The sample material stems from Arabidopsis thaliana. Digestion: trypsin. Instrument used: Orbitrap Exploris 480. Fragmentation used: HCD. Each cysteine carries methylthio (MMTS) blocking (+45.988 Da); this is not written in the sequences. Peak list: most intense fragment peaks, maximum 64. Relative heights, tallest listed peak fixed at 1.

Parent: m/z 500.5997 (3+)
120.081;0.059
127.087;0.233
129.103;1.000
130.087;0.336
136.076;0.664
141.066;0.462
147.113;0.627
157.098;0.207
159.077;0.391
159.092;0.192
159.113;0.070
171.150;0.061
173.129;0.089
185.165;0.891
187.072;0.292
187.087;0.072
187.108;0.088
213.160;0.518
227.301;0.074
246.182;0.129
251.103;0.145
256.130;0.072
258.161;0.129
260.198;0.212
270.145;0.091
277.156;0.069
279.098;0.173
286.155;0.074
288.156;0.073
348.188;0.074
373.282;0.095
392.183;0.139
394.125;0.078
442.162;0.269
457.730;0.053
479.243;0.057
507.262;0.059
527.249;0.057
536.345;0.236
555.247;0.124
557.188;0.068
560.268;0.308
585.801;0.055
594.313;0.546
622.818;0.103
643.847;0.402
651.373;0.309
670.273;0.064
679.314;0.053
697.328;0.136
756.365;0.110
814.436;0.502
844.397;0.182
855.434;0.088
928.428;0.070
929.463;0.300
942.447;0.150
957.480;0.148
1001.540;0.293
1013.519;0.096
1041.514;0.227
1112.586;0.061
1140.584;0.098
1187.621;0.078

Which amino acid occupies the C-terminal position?
Lysine (K).

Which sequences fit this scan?
GVVSSILFHPDSNK
Conf.: 99%
Other contenders: none

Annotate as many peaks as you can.
- a2, 129.103
- y1, 147.113
- y1-NH3, 130.087
- y5, 560.268
- b2, 157.098
- y7, 844.397
- y8, 957.480
- y6, 697.328
- y11++, 622.818
- internal-SSI-H2O, 270.145
- y3, 348.188
- internal-SSI, 288.156
- Imm-F, 120.081
- y8++, 479.243
- y6-H2O, 679.314

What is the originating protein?
Protein TORMOZ EMBRYO DEFECTIVE (TOZ, Q9LFE2), residues 145 to 158 (other genes whose proteins hold it: 2).

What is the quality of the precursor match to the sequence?
The calculated value is m/z 500.5999, and the resulting error is -0.5 ppm.

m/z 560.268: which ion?
Assignment for m/z 560.268: y5, i.e. the last 5 residues (PDSNK), charge 1+.

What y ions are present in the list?
y1, y3, y5, y6, y7, y8 and y11.